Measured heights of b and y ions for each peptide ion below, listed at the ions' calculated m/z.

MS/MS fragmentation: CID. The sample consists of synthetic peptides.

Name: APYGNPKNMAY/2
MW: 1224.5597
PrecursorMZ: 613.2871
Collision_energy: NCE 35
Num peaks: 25
182.081 18 y1
253.118 18 y2
332.160 13 b3
362.178 2 y6^2
364.690 2 b7^2
384.159 5 y3
389.182 13 b4
419.200 5 y7^2
421.711 3 b8^2
487.232 19 b9^2
498.202 3 y4
503.225 99 b5
522.750 100 b10^2
529.242 8 y9^2
577.769 78 y10^2
600.278 4 b6
626.297 5 y5
723.349 84 y6
728.373 23 b7
837.392 15 y7
842.416 9 b8
894.414 35 y8
973.456 48 b9
1044.493 63 b10
1057.477 26 y9

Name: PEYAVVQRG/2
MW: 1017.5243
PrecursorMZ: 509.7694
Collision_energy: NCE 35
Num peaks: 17
227.103 36 b2
230.137 2 y4^2
232.140 7 y2
279.672 6 y5^2
360.199 17 y3
390.166 26 b3
396.722 4 y7^2
459.267 59 y4
461.203 33 b4
472.253 40 b8^2
558.336 43 y5
560.271 32 b5
629.373 39 y6
659.340 11 b6
787.398 5 b7
792.436 100 y7
921.479 9 y8

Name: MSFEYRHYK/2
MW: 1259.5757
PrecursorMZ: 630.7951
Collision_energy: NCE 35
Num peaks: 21
219.080 4 b2
310.176 29 y2
366.148 7 b3
383.703 4 y5^2
407.681 2 b6^2
447.235 18 y3
448.225 16 y6^2
476.211 40 b7^2
495.191 13 b4
521.759 91 y7^2
557.742 93 b8^2
565.275 64 y8^2
603.336 49 y4
658.254 2 b5
766.399 67 y5
814.355 38 b6
895.442 31 y6
951.414 100 b7
1042.510 22 y7
1114.477 58 b8
1129.542 16 y8

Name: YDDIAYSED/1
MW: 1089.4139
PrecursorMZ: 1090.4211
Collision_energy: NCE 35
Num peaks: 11
350.119 3 y3
394.124 7 b3
507.209 3 b4
513.183 26 y4
578.246 26 b5
584.220 24 y5
697.304 7 y6
741.309 100 b6
812.331 5 y7
828.341 40 b7
957.384 84 b8

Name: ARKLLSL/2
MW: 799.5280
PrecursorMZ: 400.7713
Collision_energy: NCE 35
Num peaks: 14
132.102 12 y1
219.134 62 y2
228.146 5 b2
235.166 1 b4^2
287.202 5 y5^2
291.708 12 b5^2
332.218 4 y3
335.224 45 b6^2
356.240 12 b3
365.253 15 y6^2
469.325 22 b4
573.397 8 y5
582.409 100 b5
669.441 12 b6

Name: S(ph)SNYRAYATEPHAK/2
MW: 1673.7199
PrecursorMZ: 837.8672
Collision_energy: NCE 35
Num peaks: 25
355.209 4 y3
452.262 77 y4
494.248 1 y9^2
547.719 1 b9^2
572.299 11 y10^2
581.304 10 y5
612.240 1 b10^2
653.831 20 y11^2
682.352 10 y6
688.245 7 b5
710.852 27 y12^2
729.296 16 b12^2
753.389 13 y7
754.368 100 y13^2
759.282 16 b6
764.814 39 b13^2
916.452 9 y8
922.345 6 b7
987.489 12 y9
993.383 4 b8
1094.430 5 b9
1143.591 8 y10
1223.473 42 b10
1320.526 2 b11
1457.585 3 b12

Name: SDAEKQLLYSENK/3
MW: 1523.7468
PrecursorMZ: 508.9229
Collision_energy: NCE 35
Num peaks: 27
203.066 7 b2
261.156 2 y2
274.103 2 b3
320.650 25 y5^2
377.193 10 y6^2
386.695 12 b7^2
390.198 4 y3
403.146 5 b4
433.735 16 y7^2
443.237 56 b8^2
477.230 28 y4
497.764 4 y8^2
524.769 15 b9^2
531.241 2 b5
561.811 3 y9^2
568.285 5 b10^2
626.333 9 y10^2
632.806 1 b11^2
640.294 100 y5
659.299 7 b6
661.851 52 y11^2
689.828 2 b12^2
719.365 2 y12^2
753.378 11 y6
772.384 21 b7
866.462 1 y7
885.468 13 b8

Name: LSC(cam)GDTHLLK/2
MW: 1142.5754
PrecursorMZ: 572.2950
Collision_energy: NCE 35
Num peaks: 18
201.123 5 b2
260.197 7 y2
361.154 2 b3
373.281 6 y3
418.175 1 b4
472.237 100 y8^2
499.242 1 b9^2
510.340 4 y4
515.753 55 y9^2
533.202 5 b5
611.388 11 y5
726.414 6 y6
771.309 6 b7
783.436 35 y7
884.393 14 b8
943.467 30 y8
997.477 19 b9
1030.499 7 y9

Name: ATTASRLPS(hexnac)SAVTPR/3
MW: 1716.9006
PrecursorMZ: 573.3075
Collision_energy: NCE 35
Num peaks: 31
173.092 5 b2
175.119 3 y1
187.113 5 y3^2
272.172 3 y2
315.682 2 y6^2
345.177 8 b4
351.201 7 b7^2
373.219 14 y3
399.727 7 b8^2
432.209 2 b5
460.738 3 y7^2
472.288 47 y4
509.264 52 y8^2
543.325 9 y5
544.783 8 b9^2
565.806 12 y9^2
588.310 9 b6
623.817 30 b11^2
630.357 5 y6
643.857 11 y10^2
673.352 13 b12^2
687.373 64 y11^2
701.394 42 b7
722.891 22 y12^2
723.875 25 b13^2
772.402 3 b14^2
773.415 100 y13^2
798.447 1 b8
823.939 1 y14^2
920.468 3 y7
1017.521 4 y8